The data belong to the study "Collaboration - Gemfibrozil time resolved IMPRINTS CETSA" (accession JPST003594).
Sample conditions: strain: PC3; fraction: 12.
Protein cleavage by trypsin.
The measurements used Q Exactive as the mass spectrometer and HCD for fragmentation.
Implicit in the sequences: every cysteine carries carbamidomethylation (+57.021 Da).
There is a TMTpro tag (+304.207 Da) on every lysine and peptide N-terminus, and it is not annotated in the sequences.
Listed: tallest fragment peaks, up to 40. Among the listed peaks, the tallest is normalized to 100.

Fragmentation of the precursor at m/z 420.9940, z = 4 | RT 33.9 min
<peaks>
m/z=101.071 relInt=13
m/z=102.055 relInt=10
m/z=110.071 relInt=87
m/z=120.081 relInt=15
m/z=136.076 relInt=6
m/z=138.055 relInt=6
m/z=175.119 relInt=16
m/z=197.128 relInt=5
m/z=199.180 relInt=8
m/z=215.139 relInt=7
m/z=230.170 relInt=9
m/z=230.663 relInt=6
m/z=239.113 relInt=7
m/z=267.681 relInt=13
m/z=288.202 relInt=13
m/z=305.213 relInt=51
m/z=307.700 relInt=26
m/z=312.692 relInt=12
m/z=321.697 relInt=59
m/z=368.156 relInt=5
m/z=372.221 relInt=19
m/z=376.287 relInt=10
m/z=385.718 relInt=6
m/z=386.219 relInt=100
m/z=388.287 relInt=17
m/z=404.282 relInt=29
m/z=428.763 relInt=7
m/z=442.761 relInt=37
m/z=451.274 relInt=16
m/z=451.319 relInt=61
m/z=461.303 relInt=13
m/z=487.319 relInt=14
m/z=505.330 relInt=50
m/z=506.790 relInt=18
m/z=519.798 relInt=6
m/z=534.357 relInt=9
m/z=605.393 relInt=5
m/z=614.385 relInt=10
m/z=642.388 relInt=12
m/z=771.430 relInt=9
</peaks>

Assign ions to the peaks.
451.32: y1
404.28: b1
505.33: b2
642.39: b3
321.70: b3²⁺
771.43: b4
386.22: b4²⁺
442.76: b5²⁺
506.79: b6²⁺
534.36: y2-CH4SO
605.39: y3-CH4SO
487.32: b2-H2O
312.69: b3-H2O²⁺
376.29: a1
239.11: TH internal
368.16: THE internal
101.07: imm Q
102.06: imm E
110.07: imm H
305.21: tag ion

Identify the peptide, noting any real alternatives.
VTHELQAM[Oxidation]K
Est. probability: 0.99
Next best: none in contention

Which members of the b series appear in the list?
b1, b2, b3, b4, b5 and b6.

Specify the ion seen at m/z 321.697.
The peak at m/z 321.697 is assigned to b3²⁺, which represents the first 3 residues (VTH), charge 2+.

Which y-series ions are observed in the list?
y1.

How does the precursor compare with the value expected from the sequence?
Theoretical m/z 420.9954; mass error -3.4 ppm.